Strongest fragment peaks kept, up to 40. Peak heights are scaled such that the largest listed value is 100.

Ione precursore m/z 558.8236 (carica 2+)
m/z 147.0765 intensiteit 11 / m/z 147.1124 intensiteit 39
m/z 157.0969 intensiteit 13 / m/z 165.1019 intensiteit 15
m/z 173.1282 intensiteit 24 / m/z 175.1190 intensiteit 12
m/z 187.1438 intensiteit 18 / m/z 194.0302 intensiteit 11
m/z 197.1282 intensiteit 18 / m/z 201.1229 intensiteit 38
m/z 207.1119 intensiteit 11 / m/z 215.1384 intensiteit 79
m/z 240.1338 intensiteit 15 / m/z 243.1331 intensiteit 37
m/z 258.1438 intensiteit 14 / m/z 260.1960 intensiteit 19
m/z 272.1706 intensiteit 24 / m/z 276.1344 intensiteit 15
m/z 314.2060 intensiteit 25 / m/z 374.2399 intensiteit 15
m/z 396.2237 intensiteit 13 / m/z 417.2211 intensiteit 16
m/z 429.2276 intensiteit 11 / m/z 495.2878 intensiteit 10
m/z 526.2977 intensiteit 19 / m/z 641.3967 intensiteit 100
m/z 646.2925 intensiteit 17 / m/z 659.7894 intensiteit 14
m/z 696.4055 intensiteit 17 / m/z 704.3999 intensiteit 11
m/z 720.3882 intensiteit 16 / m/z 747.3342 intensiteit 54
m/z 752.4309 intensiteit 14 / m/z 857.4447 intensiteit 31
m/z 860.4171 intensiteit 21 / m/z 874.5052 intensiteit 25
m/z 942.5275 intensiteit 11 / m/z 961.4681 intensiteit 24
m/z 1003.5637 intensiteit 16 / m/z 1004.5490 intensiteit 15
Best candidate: ISFQPAVAGVK (confidence 0.99)
Chemical formula: C52H85N13O14; Share of listed intensity explained: 30%; Bonds covered: 5 of 10; Protein: Integral membrane protein 2C (Itm2c, Q5PQL7); Neutral mass: 1115.633 Da; Residues the ladder does not order: F3-Q4, P5-V7, A8-V10
Assigned peaks: y1 at 147.1124 | a2 at 173.1282 | b2 at 201.1229 | y4 at 374.2399 | int. QPAV at 396.2237 | int. PAVAGV at 495.2878 | y7 at 641.3967 | y8-NH3 at 752.4309 | y10 at 1003.5637

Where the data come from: Organism: Rattus norvegicus. Sample details: material: beta cell line (insulinoma cells); extract: anti-FLAG co-immunoprecipitate, on-bead tryptic digest. Digestion: trypsin. Recorded with HCD fragmentation (instrument: Q Exactive).